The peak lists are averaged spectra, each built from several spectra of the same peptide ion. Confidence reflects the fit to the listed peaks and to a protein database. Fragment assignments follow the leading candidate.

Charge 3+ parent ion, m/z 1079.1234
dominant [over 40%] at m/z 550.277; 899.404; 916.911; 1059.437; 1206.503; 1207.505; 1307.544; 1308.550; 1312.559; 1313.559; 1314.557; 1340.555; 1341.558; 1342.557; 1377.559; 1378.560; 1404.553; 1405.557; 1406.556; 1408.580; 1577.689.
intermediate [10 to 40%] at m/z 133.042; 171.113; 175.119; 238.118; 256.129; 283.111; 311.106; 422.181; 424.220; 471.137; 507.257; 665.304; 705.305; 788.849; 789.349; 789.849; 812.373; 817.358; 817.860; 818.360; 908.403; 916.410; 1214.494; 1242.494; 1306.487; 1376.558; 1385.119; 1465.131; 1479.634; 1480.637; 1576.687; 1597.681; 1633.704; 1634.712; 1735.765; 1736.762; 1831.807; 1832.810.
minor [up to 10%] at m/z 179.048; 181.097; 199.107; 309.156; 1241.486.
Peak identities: 550.28 y4+, 1406.56 b11+ 2nd isotope, 1405.56 b11+ isotope, 1308.55 y10+ isotope, 1059.44 y8+, 1207.51 y9+ isotope, 1378.56 a11+ 2nd isotope, 1206.50 y9+, 916.91 y16++ isotope, 1377.56 a11+ isotope, 1404.55 b11+, 1307.54 y10+, 1342.56 b11-CH4SO+ 2nd isotope, 1341.56 b11-CH4SO+ isotope, 899.40 y7+, 1577.69 y13+ isotope, 1340.56 b11-CH4SO+, 133.04 immonium C(cam), 818.36 y14++ 2nd isotope, 1376.56 a11+, 916.41 y16++, 817.86 y14++ isotope, 283.11 a2+, 789.85 y13++ 2nd isotope, 1576.69 y13+, 789.35 y13++ isotope, 422.18 y3+, 238.12 int PTG-H2O, 1634.71 y14+ isotope, 817.36 y14++, 812.37 y6+, 1480.64 y12+ isotope, 788.85 y13++, 1242.49 b10-CH4SO+ isotope, 175.12 y1+, 424.22 int PTGPA, 1633.70 y14+, 471.14 b3+, 256.13 int PTG, 1831.81 y16+, 1479.63 y12+, 311.11 b2+, 665.30 y5+, 1241.49 b10-CH4SO+
First choice: M[Oxidation]YC[Carbamidomethyl]C[Carbamidomethyl]ALRSC[Carbamidomethyl]SVPTGPATTFC[Carbamidomethyl]SFDKSC[Carbamidomethyl]R - confident, 99%
PTMs: oxidation on M1, carbamidomethylation on C3, carbamidomethylation on C4, carbamidomethylation on C9, carbamidomethylation on C20 and carbamidomethylation on C26
Share of listed intensity explained: 76%
Cleavages seen: 15 of 26
Protein match: Keratin-associated protein 3-1 (KRTAP3-1, Q9BYR8)
Organism: Homo sapiens

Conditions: Sample from Homo sapiens. Fragmentation by HCD.